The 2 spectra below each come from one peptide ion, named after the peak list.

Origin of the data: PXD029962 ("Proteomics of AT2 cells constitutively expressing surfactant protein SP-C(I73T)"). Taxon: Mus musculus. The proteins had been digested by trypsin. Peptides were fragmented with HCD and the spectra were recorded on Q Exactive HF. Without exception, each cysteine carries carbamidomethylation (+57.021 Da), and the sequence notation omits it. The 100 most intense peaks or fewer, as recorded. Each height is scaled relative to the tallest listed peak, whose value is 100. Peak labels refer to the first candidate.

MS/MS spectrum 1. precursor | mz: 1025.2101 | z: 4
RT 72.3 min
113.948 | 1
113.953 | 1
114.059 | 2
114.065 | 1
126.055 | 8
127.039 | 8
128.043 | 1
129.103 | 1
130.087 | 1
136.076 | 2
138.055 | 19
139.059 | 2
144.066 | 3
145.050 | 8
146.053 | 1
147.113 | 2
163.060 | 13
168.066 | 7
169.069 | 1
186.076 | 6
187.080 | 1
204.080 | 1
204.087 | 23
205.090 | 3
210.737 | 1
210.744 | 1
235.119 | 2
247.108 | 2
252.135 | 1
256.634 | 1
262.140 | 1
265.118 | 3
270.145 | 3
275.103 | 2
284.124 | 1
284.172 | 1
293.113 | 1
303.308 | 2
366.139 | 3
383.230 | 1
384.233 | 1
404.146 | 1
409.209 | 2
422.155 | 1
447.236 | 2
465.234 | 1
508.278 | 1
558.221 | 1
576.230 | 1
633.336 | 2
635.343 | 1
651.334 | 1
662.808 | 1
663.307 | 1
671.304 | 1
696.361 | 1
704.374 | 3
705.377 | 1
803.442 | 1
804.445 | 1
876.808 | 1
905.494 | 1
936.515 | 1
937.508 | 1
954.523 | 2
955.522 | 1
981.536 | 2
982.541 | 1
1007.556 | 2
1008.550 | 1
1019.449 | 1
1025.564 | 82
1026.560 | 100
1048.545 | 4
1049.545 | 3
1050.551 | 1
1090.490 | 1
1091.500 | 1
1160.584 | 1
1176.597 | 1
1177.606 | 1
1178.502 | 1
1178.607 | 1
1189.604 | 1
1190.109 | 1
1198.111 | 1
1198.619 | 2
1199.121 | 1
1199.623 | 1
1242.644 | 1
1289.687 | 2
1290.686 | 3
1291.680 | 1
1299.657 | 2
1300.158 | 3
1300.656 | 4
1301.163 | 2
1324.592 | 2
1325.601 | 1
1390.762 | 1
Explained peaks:
* 147.11 = y1
* 284.17 = y2
* 447.24 = y3
* 633.34 = y5
* 704.37 = y6
* 803.44 = y7
* 1048.55 = y10
* 1176.60 = y11
* 1289.69 = y12
* 635.34 = b6
* 129.10 = y1-H2O
* 130.09 = y1-NH3
* 270.15 = b3-H2O
* 383.23 = b4-H2O
* 138.06 = oxonium HexNAc fragment
* 144.07 = oxonium HexNAc fragment
* 168.07 = oxonium HexNAc-2H2O
* 186.08 = oxonium HexNAc-H2O
* 204.09 = oxonium HexNAc
* 366.14 = oxonium HexHexNAc
* 1198.11 = Y0++
* 1299.66 = Y1++
* 465.23 = internal-STLY
* 136.08 = immonium Y
* 139.06 = oxonium HexNAc fragment iso1
* 169.07 = oxonium HexNAc-2H2O iso1
* 187.08 = oxonium HexNAc-H2O iso1
* 205.09 = oxonium HexNAc iso1
* 384.23 = b4-H2O iso1
* 705.38 = y6 iso1
* 804.45 = y7 iso1
* 1049.55 = y10 iso1
* 1050.55 = y10 iso2
* 1177.61 = y11 iso1
* 1178.61 = y11 iso2
* 1198.62 = Y0++ iso1
* 1199.12 = Y0++ iso2
* 1199.62 = Y0++ iso3
* 1290.69 = y12 iso1
* 1291.68 = y12 iso2
* 1300.16 = Y1++ iso1
* 1300.66 = Y1++ iso2
* 1301.16 = Y1++ iso3
Proposed peptide: VSTLYANN[Glycan:HexNAc2Hex8]GSVLQGSTVASVYHK
Conf.: 0.90

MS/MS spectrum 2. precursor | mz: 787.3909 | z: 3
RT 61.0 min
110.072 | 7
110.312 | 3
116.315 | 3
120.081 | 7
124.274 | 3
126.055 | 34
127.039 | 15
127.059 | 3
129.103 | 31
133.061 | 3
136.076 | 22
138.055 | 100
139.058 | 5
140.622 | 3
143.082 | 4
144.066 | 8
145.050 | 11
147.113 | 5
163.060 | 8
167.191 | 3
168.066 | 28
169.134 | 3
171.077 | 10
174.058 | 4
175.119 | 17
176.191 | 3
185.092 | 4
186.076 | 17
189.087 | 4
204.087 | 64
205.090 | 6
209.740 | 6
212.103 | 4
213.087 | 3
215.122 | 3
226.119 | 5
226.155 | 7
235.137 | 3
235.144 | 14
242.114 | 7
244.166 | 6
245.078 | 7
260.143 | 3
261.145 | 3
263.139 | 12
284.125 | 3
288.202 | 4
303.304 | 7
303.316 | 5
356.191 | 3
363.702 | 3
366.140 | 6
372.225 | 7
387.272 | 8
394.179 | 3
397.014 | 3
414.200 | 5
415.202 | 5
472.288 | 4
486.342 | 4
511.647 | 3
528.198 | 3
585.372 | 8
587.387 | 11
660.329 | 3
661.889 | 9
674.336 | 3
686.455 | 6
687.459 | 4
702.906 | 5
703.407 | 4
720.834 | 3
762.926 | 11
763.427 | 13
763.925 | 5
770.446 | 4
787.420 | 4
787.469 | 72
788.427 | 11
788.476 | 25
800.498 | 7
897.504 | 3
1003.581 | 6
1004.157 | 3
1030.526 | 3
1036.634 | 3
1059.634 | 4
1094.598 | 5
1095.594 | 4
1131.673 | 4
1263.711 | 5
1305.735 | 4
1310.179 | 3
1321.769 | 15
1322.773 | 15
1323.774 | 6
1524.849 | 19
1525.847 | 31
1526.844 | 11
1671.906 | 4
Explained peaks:
* 175.12 = y1
* 288.20 = y2
* 387.27 = y3
* 486.34 = y4
* 587.39 = y5
* 686.46 = y6
* 800.50 = y7
* 1059.63 = y9
* 263.14 = b2
* 394.18 = b3
* 235.14 = a2
* 138.06 = oxonium HexNAc fragment
* 144.07 = oxonium HexNAc fragment
* 168.07 = oxonium HexNAc-2H2O
* 186.08 = oxonium HexNAc-H2O
* 204.09 = oxonium HexNAc
* 366.14 = oxonium HexHexNAc
* 762.93 = Y1++
* 1321.77 = Y0
* 1524.85 = Y1
* 260.14 = internal-MK
* 136.08 = immonium Y
* 139.06 = oxonium HexNAc fragment iso1
* 205.09 = oxonium HexNAc iso1
* 687.46 = y6 iso1
* 763.43 = Y1++ iso1
* 763.93 = Y1++ iso2
* 1322.77 = Y0 iso1
* 1323.77 = Y0 iso2
* 1525.85 = Y1 iso1
* 1526.84 = Y1 iso2
Proposed peptide: VYMKNVTVVLR, glycosylated (about 1038 Da of glycan, composition uncertain)
Conf.: 0.90